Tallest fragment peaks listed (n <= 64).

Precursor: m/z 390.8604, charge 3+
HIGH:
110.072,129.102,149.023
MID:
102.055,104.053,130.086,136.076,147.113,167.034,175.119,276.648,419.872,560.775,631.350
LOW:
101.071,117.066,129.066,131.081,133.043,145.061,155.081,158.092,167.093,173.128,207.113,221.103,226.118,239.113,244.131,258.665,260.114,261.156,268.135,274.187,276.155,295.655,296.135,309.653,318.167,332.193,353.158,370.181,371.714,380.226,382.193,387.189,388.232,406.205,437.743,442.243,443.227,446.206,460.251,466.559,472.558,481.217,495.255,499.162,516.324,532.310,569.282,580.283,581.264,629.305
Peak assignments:
- 147.113: y1 +K
- 261.156: y2 +N
- 131.081: y2 2+
- 332.193: y3 +A
- 460.251: y4 +Q
- 353.158: b3 +GTH(cam)
- 481.217: b4 +Q
- 580.283: b5 +V
- 129.102: y1-H2O
- 130.086: y1-NH3
- 244.131: y2-NH3
- 442.243: y4-H2O
- 443.227: y4-NH3
- 101.071: Imm-Q
- 104.053: Imm-M
- 110.072: Imm-H
Ranking:
1. GTH(cam)QVMQANK: 50%
2. (cam)-GTHQVMQANK: 20%
These differ only in where the modification sits.

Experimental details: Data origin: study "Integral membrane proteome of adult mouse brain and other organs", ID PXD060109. Sample species: Mus musculus. The peptides result from digestion with trypsin.